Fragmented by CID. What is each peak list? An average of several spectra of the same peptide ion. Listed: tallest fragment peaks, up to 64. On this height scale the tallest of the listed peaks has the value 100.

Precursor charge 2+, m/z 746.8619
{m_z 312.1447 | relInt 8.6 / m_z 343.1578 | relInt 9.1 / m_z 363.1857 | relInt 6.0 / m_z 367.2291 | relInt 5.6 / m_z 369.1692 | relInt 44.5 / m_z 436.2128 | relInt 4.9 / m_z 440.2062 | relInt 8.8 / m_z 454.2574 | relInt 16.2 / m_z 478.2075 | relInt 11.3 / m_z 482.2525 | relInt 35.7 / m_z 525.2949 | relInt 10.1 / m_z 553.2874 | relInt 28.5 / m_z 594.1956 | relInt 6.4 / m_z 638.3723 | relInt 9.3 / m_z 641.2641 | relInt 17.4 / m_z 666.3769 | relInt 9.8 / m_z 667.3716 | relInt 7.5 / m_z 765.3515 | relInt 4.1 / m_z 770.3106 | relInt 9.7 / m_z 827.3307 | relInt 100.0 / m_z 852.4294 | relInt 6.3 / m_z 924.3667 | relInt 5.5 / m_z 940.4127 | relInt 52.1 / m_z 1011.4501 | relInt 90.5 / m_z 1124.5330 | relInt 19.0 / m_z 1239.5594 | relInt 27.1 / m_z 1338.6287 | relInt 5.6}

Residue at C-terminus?
Lysine (K).

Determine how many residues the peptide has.
Residue count: 14.

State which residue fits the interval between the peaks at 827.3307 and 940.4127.
Gap: 113.0820 | Match: leucine or isoleucine (L/I) | Residue mass: 113.0841

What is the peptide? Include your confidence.
GPVDIAIGEYDESK (prob. 99%)

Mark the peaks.
363.1857 -> y3, 369.1692 -> b4, 454.2574 -> a5, 478.2075 -> y4, 482.2525 -> b5, 525.2949 -> a6, 553.2874 -> b6, 638.3723 -> a7, 641.2641 -> y5, 666.3769 -> b7, 667.3716 -> b7 isotope, 770.3106 -> y6, 827.3307 -> y7, 852.4294 -> b9, 940.4127 -> y8, 1011.4501 -> y9, 1124.5330 -> y10, 1239.5594 -> y11, 1338.6287 -> y12

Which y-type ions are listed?
y3, y4, y5, y6, y7, y8, y9, y10, y11 and y12.

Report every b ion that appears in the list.
b4, b5, b6, b7 and b9.